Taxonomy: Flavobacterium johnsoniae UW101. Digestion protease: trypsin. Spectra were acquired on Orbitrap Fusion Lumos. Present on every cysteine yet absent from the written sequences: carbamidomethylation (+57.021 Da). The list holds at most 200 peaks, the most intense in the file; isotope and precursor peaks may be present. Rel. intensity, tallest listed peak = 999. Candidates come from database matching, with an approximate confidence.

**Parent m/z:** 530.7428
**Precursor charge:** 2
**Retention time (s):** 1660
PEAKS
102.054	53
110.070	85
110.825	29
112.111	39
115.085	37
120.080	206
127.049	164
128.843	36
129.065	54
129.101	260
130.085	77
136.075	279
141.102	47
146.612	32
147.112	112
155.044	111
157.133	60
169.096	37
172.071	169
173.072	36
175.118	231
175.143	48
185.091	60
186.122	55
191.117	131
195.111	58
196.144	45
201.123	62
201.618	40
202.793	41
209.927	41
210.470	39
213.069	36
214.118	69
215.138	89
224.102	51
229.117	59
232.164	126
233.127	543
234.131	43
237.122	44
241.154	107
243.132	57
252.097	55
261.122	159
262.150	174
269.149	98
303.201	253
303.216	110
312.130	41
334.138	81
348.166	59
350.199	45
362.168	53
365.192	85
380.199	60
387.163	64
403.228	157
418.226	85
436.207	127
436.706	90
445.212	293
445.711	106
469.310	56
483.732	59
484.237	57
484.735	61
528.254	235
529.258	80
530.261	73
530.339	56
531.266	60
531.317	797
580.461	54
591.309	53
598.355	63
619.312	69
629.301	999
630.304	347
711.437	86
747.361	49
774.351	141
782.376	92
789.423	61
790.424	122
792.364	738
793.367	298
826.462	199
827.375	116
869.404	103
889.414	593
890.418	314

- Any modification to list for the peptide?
  Yes, modified as follows: oxidation to kynurenine on W7.

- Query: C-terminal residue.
  R = arginine.

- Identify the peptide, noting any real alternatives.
  GNPYTYW[+3.9949]R
Confidence in the match: 0.90

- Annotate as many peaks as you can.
  175.118 y1, 365.192 y2, 528.254 y3, 629.301 y4, 792.364 y5, 889.414 y6, 445.212 y6²⁺, 172.071 b2, 348.166 y2-NH3, 774.351 y5-H2O, 436.207 y6-H2O²⁺, 155.044 b2-NH3, 252.097 b3-NH3, 233.127 internal PY-CO, 261.122 internal PY, 362.168 internal PYT, 136.075 imm(Y), 173.072 b2+i, 234.131 internal PY-CO+i, 436.706 y6-H2O²⁺+i, 445.711 y6²⁺+i, 529.258 y3+i, 630.304 y4+i, 793.367 y5+i, 890.418 y6+i

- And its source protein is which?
  TonB-dependent receptor (Fjoh_1260, A5FKG9), residues 603 to 610.

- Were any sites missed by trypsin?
  None present.